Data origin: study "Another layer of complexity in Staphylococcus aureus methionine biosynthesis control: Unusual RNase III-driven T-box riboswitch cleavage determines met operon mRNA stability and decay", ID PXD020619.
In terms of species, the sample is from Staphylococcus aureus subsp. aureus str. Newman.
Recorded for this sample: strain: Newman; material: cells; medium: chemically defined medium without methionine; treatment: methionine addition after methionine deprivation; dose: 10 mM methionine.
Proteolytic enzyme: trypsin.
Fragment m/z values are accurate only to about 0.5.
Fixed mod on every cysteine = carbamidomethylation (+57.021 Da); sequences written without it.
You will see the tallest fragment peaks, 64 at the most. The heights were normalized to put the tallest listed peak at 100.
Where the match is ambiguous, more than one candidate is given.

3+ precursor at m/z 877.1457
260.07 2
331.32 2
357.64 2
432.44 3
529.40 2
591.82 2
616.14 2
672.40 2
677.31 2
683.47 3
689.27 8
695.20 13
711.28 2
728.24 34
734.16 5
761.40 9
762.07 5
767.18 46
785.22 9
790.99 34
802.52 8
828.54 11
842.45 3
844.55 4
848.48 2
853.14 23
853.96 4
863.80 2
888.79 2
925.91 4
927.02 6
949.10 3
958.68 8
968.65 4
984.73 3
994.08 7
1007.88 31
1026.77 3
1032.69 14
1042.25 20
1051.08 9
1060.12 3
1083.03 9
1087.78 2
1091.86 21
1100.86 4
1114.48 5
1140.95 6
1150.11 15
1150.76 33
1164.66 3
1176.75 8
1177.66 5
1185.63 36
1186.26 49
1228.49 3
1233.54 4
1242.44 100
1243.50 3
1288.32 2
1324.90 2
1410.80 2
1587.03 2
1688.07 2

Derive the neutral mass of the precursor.
Subtract 1.00728 from the m/z and multiply the result by 3: 2628.415 Da.

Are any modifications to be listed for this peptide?
No, none.

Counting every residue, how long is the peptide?
It has 24 residues.

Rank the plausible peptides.
EGDTYVIPHVHELLTPLVSVVALQ
How sure: almost certain, 99%

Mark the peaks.
529.40 y5; 689.27 b12(2+); 695.20 b19-H2O(3+); 728.24 b20-H2O(3+); 761.40 b21-H2O(3+) or b7-NH3; 767.18 b21(3+); 790.99 b22(3+); 802.52 b14(2+); 828.54 y8; 853.14 b15(2+); 927.02 y17(2+); 949.10 b17-H2O(2+); 1007.88 b18(2+); 1026.77 y10; 1032.69 y19(2+); 1042.25 b19-H2O(2+); 1051.08 b19(2+); 1091.86 b20-H2O(2+); 1100.86 b20(2+); 1114.48 y20(2+); 1150.11 b21(2+); 1164.66 y21(2+); 1176.75 b22-H2O(2+); 1185.63 b22(2+); 1242.44 b23(2+)

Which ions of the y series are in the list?
y5, y8, y10, y17, y19, y20 and y21.

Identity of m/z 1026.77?
The signal at m/z 1026.77 corresponds to y10, namely the last 10 residues (TPLVSVVALQ), charge 1+.